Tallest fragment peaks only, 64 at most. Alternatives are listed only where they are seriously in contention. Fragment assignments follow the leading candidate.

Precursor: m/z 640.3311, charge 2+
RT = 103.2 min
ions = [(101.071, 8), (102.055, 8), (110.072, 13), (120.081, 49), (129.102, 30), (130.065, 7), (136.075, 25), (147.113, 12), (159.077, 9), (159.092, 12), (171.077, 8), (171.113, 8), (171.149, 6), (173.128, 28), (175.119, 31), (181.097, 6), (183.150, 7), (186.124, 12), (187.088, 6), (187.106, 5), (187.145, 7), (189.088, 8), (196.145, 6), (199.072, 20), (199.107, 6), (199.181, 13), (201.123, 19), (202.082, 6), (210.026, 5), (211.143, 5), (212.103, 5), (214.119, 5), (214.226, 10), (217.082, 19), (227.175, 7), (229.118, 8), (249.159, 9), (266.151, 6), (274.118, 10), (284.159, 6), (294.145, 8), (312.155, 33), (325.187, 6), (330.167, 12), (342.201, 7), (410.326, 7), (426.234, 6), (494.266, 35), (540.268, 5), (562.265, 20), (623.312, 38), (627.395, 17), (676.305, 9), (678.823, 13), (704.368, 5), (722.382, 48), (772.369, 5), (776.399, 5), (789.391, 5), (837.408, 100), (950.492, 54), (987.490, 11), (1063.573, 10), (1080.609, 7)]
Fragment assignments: 102.055 -> a1, 136.075 -> imm. Y, 173.128 -> int(SI-CO), 175.119 -> y1, 189.088 -> a2, 199.072 -> b2-H2O, 199.181 -> int(II-CO), 201.123 -> int(SI), 217.082 -> b2, 227.175 -> int(II), 229.118 -> int(ID), 312.155 -> y5^2, 330.167 -> b3, 342.201 -> int(IID), 494.266 -> y4, 540.268 -> b5-H2O, 623.312 -> y5, 704.368 -> y6-H2O, 722.382 -> y6, 837.408 -> y7, 950.492 -> y8, 1063.573 -> y9
Call: ESIIDVEGYVR
How sure: 0.99
Elemental formula: C56H90N14O20; Monoisotopic mass: 1278.6456 Da; Intensity explained: 57%; Bonds covered: 7 of 10; Observed mass: 1278.648 Da; Residues whose order the peaks leave open: E1-S2, G8-V10

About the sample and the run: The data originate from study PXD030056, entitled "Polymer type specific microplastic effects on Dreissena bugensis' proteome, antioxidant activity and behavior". The sample was obtained from Dreissena rostriformis bugensis. Sample conditions: material: digestive gland. Proteins were cut into peptides with trypsin. Analysis was carried out on Q Exactive HF-X.